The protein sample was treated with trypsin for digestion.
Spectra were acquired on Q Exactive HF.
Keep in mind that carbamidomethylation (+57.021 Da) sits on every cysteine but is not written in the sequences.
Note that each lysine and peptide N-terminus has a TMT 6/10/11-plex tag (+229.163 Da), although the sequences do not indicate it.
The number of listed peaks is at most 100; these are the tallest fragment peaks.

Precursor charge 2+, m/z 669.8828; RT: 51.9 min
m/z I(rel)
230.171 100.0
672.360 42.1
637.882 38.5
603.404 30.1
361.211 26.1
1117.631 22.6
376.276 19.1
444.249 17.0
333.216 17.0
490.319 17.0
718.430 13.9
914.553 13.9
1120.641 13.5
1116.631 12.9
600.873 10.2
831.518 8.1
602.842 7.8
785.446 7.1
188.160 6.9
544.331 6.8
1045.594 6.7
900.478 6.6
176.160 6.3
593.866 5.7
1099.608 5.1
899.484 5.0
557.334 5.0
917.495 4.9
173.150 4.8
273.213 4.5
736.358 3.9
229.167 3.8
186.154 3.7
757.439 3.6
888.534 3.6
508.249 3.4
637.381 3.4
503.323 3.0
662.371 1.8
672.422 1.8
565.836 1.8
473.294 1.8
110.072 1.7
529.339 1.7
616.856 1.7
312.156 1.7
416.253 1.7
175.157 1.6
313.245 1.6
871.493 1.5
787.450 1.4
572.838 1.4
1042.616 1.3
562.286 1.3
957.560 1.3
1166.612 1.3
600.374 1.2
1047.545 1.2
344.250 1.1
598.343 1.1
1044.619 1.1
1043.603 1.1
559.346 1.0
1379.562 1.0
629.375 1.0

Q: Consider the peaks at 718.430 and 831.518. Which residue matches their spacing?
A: The step is 113.088; leucine or isoleucine (L/I) has residue mass 113.084 and matches it.

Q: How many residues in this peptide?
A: The peptide is 7 residues long.

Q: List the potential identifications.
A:
1. MM(ox)LDLNK [98%]

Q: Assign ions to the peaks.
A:
cleaved tag	230.171
a1+	333.216
b1+	361.211
y1+	376.276
b2-CH4SO+	444.249
y2-NH3+	473.294
y2+	490.319
b2+	508.249
b3-CH4SO+	557.334
y3+	603.404
parent-CH4SO++	637.882
b4-CH4SO+	672.360
y4+	718.430
b4+	736.358
b5-CH4SO+	785.446
y5+	831.518
b6-CH4SO+	899.484
y6-CH4SO+	914.553

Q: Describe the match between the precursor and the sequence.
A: Expected m/z 669.8799; deviation +4.3 ppm.